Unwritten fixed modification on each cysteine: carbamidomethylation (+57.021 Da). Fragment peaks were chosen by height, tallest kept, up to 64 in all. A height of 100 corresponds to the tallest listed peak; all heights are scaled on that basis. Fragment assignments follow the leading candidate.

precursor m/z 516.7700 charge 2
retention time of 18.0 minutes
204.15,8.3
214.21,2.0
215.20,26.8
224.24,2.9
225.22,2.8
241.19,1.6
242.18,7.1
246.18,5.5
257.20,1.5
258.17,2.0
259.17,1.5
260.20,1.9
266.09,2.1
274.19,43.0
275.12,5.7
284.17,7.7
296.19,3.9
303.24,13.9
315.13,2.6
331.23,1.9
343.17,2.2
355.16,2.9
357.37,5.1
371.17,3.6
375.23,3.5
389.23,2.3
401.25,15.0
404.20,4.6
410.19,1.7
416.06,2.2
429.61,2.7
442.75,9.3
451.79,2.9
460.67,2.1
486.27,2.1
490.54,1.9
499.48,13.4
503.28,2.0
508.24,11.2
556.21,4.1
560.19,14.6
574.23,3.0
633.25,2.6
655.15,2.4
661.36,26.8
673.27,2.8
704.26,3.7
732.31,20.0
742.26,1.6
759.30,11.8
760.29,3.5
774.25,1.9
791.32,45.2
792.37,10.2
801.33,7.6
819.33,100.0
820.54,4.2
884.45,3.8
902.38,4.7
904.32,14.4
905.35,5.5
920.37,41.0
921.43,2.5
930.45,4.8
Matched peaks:
y2: 274.19
y3: 389.23
y5: 633.25
y6: 704.26
y7: 791.32
y8: 904.32
b2: 242.18
b7: 759.30
y3-H2O: 371.17
b2-H2O: 224.24
b7-NH3: 742.26
a2: 214.21
b7 iso1: 760.29
y7 iso1: 792.37
y8 iso1: 905.35
Candidate sequences:
- KISADEDVR (0.99)
Modifications: none
Chemical formula: C42H73N13O17
Error: +0.7 ppm
Bonds covered: 6 of 8
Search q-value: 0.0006
Residues whose order the peaks leave open: D5-E6, V8-R9

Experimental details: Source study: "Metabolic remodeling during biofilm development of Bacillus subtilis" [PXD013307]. The biological source of the sample is Bacillus subtilis subsp. subtilis NCIB 3610 = ATCC 6051 = DSM 10. The digestion used trypsin. Fragmentation type: HCD. Low-resolution MS/MS; allow 0.5 m/z on fragment masses.